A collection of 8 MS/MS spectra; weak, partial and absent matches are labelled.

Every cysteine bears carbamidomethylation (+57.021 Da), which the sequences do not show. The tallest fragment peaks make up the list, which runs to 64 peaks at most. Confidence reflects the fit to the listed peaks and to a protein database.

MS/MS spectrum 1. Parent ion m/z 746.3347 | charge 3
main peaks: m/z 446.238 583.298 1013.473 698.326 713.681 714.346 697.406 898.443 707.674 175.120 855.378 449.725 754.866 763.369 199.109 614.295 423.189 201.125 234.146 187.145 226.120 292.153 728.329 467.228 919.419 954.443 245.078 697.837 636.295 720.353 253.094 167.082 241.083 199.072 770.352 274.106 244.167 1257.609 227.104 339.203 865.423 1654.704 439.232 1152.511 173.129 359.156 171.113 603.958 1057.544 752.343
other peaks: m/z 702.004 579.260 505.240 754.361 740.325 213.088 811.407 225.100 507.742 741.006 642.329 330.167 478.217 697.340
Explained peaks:
ion	m/z
y1 +R	175.12
y4 +PSS	446.24
y5 +H	583.30
y5^2	292.15
y6 +D	698.33
y7 +L	811.41
y8 +S	898.44
y8^2	449.73
y9 +D	1013.47
b3 +TLD	330.17
b4 +H	467.23
b5 +F	614.30
b14^2	770.35
b15 +D	1654.70
y15-H3PO4^2	763.37
a2	187.15
a4	439.23
precursor-H3PO4^3	713.68
internal LG	171.11
internal SL-CO	173.13
internal SL	201.13
internal DH-CO	225.10
internal DH	253.09
internal GSVD	359.16
Peptide call: TLDHFSS(+79.97)LGSVDSLDHPSSR, 40%; else TLDHFSSLGS(+79.97)VDSLDHPSSR, 35%; else TLDHFS(+79.97)SLGSVDSLDHPSSR, 25%
Positional isomers that this scan does not fully resolve.

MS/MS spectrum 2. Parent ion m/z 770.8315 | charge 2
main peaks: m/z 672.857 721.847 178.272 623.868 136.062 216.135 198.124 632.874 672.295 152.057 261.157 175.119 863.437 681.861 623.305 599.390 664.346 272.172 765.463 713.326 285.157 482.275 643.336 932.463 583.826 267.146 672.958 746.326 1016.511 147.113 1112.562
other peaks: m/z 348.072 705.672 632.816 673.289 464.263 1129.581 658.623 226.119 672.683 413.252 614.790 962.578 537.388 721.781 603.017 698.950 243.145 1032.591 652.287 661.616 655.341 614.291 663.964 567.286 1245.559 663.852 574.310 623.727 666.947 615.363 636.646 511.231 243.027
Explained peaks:
ion	m/z
y1 +K	147.11
y2 +N	261.16
y5 +PLK	599.39
y7 +PS(+79.97)	863.44
y10 +SKS(+79.97)	1245.56
b4	511.23
y2-H2O	243.15
y7-H3PO4	765.46
y8-H3PO4	932.46
y10-H3PO4^2	574.31
y10-H2O^2	614.29
b2-H3PO4	198.12
b3-H3PO4	285.16
b4-H3PO4	413.25
precursor-H3PO4^2	721.85
y10-H2O^2 isotope	614.79
Peptide call: S(+79.97)KSKS(+79.97)PS(+79.97)PLKNK, 75%; else SKS(+79.97)KS(+79.97)PS(+79.97)PLKNK, 25%
Positional isomers that this scan does not fully resolve.

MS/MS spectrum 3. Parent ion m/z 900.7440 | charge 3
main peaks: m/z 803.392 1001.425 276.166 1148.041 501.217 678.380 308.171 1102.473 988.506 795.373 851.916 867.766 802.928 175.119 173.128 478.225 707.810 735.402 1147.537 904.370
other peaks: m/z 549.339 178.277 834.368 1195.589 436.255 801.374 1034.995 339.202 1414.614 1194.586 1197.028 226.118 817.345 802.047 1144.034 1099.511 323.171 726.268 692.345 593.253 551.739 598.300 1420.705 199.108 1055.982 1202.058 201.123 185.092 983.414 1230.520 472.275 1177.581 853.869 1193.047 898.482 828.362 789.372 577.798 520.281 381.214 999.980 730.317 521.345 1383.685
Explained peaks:
ion	m/z
y1 +R	175.12
y2 +T	276.17
y4 +SD	478.23
y5 +D	593.25
y6 +H	730.32
y7 +S	817.35
y8 +S	904.37
y9 +P	1001.43
y9^2	501.22
y10 +T	1102.47
y10^2	551.74
y11 +Q	1230.52
y13 +PS	1414.61
y13^2	707.81
b2 +SL	201.12
y9-H2O	983.41
y16-H3PO4^2	834.37
a2	173.13
internal PPQ	323.17
internal PQL	339.20
internal LPPQ	436.26
internal PPQLL	549.34
internal PPQLLE	678.38
Peptide call: SLPPQLLEGPSS(+79.97)PSQTPSSHDSDTR, 80%; else SLPPQLLEGPS(+79.97)SPSQTPSSHDSDTR, 20%
Positional isomers that this scan does not fully resolve.

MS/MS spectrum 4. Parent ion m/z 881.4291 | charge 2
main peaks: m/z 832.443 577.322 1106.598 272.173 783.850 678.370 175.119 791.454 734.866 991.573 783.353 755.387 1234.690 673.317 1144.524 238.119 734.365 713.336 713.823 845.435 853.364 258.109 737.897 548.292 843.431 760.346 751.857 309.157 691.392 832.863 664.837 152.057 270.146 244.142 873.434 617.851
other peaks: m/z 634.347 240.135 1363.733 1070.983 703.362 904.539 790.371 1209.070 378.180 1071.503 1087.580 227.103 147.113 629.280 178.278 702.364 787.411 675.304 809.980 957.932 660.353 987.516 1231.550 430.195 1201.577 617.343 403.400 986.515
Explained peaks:
ion	m/z
y1 +R	175.12
y5	675.30
b4	430.20
b6 +KD	673.32
b7 +S	760.35
b8 +L	873.43
b9 +I	986.52
b10 +T	1087.58
y2-H3PO4	244.14
y5-H3PO4	577.32
y6-H3PO4	678.37
y7-H3PO4	791.45
y8-H3PO4	904.54
y9-H3PO4	991.57
y10-H3PO4	1106.60
y11-H3PO4	1234.69
y11-H3PO4^2	617.85
y12-H3PO4	1363.73
b13-NH3^2	702.36
a8	845.44
precursor-H3PO4^2	832.44
internal QE	258.11
b9 isotope	987.52
Peptide call: TAQEKDSLITPHVS(+79.97)R, 99%
Error: -1.2 ppm | Explained intensity: 48% | Backbone bonds with an ion: 7 of 14

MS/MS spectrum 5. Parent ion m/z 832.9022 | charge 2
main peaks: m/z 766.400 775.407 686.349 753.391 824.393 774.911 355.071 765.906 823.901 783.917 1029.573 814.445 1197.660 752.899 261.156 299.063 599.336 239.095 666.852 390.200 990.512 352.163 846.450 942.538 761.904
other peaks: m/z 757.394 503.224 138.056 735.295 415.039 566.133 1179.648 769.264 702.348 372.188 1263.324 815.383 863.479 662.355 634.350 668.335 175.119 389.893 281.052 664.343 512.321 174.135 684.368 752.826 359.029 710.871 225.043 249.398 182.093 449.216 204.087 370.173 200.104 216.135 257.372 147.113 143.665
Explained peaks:
ion	m/z
y1 +K	147.11
y3 +GG	261.16
y4 +E	390.20
y7 +PAQ	686.35
y8 +K	814.45
y9 +K	942.54
y10 +S	1029.57
y12 +PA	1197.66
y12^2	599.34
b2 +QA	200.10
y4-H2O	372.19
y7-H2O	668.34
y12-H2O	1179.65
y14-H3PO4^2	684.37
b2-H2O	182.09
b4-H3PO4	370.17
b8-H3PO4	753.39
b15-H3PO4^2	710.87
precursor-H3PO4^2	783.92
precursor-H2O^2	823.90
precursor-NH3^2	824.39
internal SK	216.14
internal PASKK	512.32
Peptide call: QATS(+79.97)PASKKPAQEGGK, 80%; else QAT(+79.97)SPASKKPAQEGGK, 15%
Positional isomers that this scan does not fully resolve.

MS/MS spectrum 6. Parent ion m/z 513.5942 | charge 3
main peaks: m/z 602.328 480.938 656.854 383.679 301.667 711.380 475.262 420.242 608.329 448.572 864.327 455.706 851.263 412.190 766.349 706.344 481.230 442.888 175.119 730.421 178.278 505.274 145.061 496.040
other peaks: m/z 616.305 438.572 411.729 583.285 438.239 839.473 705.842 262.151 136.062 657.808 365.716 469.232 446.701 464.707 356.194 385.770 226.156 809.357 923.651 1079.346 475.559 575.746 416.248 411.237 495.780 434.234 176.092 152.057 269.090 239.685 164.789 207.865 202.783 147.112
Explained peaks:
ion	m/z
y1 +R	175.12
y4 +TSA	434.23
y5 +A	505.27
y6 +P	602.33
y6^2	301.67
y7 +K	730.42
y7^2	365.72
y14^2	705.84
b2 +KP	226.16
b8	809.36
b9^2 +K	469.23
y13-H3PO4^2	608.33
y14-H3PO4^2	656.85
b7-H3PO4	583.29
b8-H3PO4	711.38
b8-H3PO4^2	356.19
b9-H3PO4	839.47
b9-H3PO4^2	420.24
precursor-H3PO4^3	480.94
internal SG	145.06
y14^2 isotope	706.34
Peptide call: KPSGGSS(+79.97)KKPATSAR, 45%; else KPS(+79.97)GGSSKKPATSAR, 25%; else KPSGGS(+79.97)SKKPATSAR, 25%
Positional isomers that this scan does not fully resolve.

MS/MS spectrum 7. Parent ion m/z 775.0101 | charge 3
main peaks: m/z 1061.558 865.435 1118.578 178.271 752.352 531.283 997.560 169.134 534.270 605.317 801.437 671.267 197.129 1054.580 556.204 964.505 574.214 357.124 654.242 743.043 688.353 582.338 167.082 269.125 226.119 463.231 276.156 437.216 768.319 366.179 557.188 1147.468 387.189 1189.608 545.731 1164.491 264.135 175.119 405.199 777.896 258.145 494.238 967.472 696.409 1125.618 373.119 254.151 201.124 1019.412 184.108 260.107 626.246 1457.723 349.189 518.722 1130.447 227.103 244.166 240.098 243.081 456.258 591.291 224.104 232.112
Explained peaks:
ion	m/z
y2 +EK	276.16
y3 +E	405.20
y5 +SI	605.32
y6 +M(+15.99)	752.35
y7 +I	865.44
y8 +V	964.51
y9 +P	1061.56
y9^2	531.28
y10 +G	1118.58
y11 +A	1189.61
y14 +PGN	1457.72
y15^2 +P	777.90
b2 +QM	260.11
y2-H2O	258.15
y3-H2O	387.19
y6-CH4SO	688.35
y7-CH4SO	801.44
y9-CH4SO	997.56
y10-CH4SO	1054.58
y11-CH4SO	1125.62
b2-NH3	243.08
b3-NH3	357.12
b5-H3PO4	574.21
b6-H3PO4	671.27
b7-H3PO4	768.32
b12-H3PO4	1164.49
a2	232.11
internal PV-CO	169.13
internal PV	197.13
internal SI	201.12
internal AGP	226.12
internal GPV	254.15
internal PGN	269.13
internal PPPG	349.19
internal PPGN	366.18
internal PPGNA	437.22
internal PPPGN	463.23
internal PPGNAG	494.24
internal PPPGNA	534.27
Peptide call: QMNMS(+79.97)PPPGNAGPVIM(+15.99)SIEEK, 99%
Error: -0.5 ppm | Explained intensity: 71% | Backbone bonds with an ion: 12 of 20

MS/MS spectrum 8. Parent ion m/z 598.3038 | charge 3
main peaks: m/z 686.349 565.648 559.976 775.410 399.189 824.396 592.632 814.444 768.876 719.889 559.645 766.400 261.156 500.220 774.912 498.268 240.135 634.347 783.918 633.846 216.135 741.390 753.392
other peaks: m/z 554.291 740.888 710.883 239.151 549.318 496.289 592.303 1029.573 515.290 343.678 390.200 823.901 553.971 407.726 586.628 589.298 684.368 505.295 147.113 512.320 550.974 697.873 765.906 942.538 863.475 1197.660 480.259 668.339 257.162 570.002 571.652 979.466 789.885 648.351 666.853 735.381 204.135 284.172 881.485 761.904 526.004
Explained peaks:
ion	m/z
y1 +K	147.11
y2 +G	204.14
y3 +G	261.16
y4 +E	390.20
y6 +AQ	589.30
y7 +P	686.35
y7^2	343.68
y8 +K	814.44
y8^2	407.73
y9 +K	942.54
y10 +S	1029.57
y10^2	515.29
y12 +PA	1197.66
y15^2 +ATS(+79.97)	768.88
b2 +KQ	257.16
b9	979.47
b16^2	823.90
y7-H2O	668.34
y13-H3PO4^2	633.85
y14-H3PO4^2	684.37
y15-H3PO4^2	719.89
y16-H3PO4^2	783.92
y16-NH3^2	824.40
b2-H2O	239.15
b2-NH3	240.14
b5-H3PO4	498.27
b8-H3PO4	753.39
b9-H3PO4	881.49
b10-H3PO4^2	505.30
b16-H3PO4^2	774.91
precursor-H3PO4^3	565.65
precursor-H2O^3	592.30
precursor-NH3^3	592.63
internal SK	216.14
internal PASKK	512.32
y13-H3PO4^2 isotope	634.35
b16-H3PO4^2 isotope	775.41
Peptide call: KQATS(+79.97)PASKKPAQEGGK, 95%
Error: +0.9 ppm | Explained intensity: 69% | Backbone bonds with an ion: 11 of 16

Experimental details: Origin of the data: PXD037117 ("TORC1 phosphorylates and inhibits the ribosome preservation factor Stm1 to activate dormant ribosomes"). Species in the dataset: Saccharomyces cerevisiae and Homo sapiens. These spectra were measured on Orbitrap Fusion Lumos.